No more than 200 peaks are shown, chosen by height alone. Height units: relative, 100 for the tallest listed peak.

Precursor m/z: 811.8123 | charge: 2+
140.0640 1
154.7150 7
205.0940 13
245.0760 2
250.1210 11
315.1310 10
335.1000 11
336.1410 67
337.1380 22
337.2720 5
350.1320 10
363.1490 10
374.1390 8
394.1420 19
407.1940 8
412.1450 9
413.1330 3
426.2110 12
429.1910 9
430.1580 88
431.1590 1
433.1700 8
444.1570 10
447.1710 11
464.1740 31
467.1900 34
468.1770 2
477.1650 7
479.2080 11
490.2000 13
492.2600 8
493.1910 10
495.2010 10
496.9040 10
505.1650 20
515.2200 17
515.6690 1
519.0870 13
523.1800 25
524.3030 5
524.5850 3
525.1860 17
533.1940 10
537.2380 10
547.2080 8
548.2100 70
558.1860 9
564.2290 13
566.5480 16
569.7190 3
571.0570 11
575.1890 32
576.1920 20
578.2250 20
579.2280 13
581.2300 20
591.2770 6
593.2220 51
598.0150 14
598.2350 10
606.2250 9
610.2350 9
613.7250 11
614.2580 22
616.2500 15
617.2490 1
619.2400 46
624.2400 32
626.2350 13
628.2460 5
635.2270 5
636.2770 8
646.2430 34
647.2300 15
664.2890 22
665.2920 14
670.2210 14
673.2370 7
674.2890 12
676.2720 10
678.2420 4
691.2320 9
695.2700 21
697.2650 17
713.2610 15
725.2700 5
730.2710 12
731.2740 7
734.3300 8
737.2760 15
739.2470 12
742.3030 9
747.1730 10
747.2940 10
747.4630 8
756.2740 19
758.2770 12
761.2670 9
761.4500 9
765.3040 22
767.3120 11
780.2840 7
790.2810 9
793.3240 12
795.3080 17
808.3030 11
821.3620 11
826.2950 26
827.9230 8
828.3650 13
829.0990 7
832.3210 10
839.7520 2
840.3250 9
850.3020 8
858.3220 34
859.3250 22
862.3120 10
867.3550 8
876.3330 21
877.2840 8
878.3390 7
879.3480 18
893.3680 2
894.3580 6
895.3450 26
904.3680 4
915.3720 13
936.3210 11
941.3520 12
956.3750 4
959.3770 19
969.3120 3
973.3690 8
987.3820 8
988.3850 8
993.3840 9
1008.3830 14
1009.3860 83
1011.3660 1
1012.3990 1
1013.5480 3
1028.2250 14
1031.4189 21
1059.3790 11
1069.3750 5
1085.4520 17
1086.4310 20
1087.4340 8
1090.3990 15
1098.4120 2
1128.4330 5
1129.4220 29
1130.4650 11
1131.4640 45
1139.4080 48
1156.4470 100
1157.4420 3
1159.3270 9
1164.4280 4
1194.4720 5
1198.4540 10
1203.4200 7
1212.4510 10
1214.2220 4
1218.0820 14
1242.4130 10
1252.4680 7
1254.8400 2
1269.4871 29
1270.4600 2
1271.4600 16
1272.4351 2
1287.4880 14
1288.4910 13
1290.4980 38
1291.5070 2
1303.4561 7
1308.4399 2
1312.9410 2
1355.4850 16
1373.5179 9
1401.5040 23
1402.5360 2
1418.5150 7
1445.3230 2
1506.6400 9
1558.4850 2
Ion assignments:
1156.4470	b10
430.1580	b4
1009.3860	b9
336.1410	y2
593.2220	b5
1139.4080	b10-NH3
1290.4980	y10-H2O
858.3220	y6
646.2430	b6-H2O
1269.4871	b11-H2O
1401.5040	b12-NH3
765.3040	b7
859.3250	y6 isotope
614.2580	y4
876.3330	b8-H2O
959.3770	y7
394.1420	internal DFM
525.1860	internal DFMM
647.2300	b6-NH3
1287.4880	b11
205.0940	y1
1288.4910	b11 isotope
941.3520	y7-H2O
747.2940	b7-H2O
493.1910	internal TEDF
315.1310	b3
412.1450	b4-H2O
840.3250	y6-H2O
1418.5150	b12
894.3580	b8
413.1330	b4-NH3
1157.4420	b10 isotope
1291.5070	y10-H2O isotope
1270.4600	b11-NH3
431.1590	b4 isotope
1012.3990	y8-H2O
ID: AENDYATEDFMMW, 99%
Calculated mass: 1621.6065 Da; Precursor mass error: +2.2 ppm; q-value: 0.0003; From protein: Ferritin (SAMN05444388_109126, A0A1M5S586); Species: Flavobacterium johnsoniae; Measured neutral mass: 1621.610 Da; Termini: one end was not made by the enzyme; Order not fixed by the main ion series: A1-N3

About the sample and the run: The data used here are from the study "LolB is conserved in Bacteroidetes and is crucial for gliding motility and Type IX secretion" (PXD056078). The biological source of the sample is Flavobacterium johnsoniae. enzyme=trypsin. The measurements were made on timsTOF Pro.